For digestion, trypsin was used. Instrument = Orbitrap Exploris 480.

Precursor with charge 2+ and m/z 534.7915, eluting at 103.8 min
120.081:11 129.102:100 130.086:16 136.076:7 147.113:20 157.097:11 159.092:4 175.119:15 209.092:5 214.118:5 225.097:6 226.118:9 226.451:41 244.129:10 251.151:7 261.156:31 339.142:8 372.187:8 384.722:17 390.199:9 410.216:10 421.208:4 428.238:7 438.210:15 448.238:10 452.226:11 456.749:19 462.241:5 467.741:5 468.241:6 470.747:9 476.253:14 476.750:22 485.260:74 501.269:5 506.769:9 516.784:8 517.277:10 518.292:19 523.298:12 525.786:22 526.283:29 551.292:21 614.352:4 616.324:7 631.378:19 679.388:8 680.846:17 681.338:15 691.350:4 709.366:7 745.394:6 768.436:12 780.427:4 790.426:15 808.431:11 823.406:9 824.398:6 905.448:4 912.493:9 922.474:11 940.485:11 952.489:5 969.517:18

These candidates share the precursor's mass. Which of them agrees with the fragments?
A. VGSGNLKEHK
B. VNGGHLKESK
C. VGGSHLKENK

VGGSHLKENK, candidate C. b and y ion matches: 10 for A, 6 for B and 19 for C.

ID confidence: near certain
Annotated peaks: 129.102 is a2, 130.086 is y1-NH3, 147.113 is y1, 157.097 is b2, 214.118 is b3, 225.097 is internal-SH, 244.129 is y2-NH3, 251.151 is internal-HL, 261.156 is y2, 339.142 is internal-GGSH, 372.187 is y3-H2O, 384.722 is y6++, 390.199 is y3, 410.216 is a5, 428.238 is y7++, 438.210 is b5, 448.238 is y8-NH3++, 456.749 is y8++, 476.253 is y9-H2O++, 476.750 is y9-NH3++, 485.260 is y9++, 501.269 is y4-NH3, 518.292 is y4, 523.298 is a6, 525.786 is precursor-H2O++, 526.283 is precursor-NH3++, 551.292 is b6, 614.352 is y5-NH3, 631.378 is y5, 679.388 is b7, 768.436 is y6, 790.426 is b8-H2O, 808.431 is b8, 905.448 is b9-NH3, 912.493 is y8, 922.474 is b9, 952.489 is y9-NH3, 969.517 is y9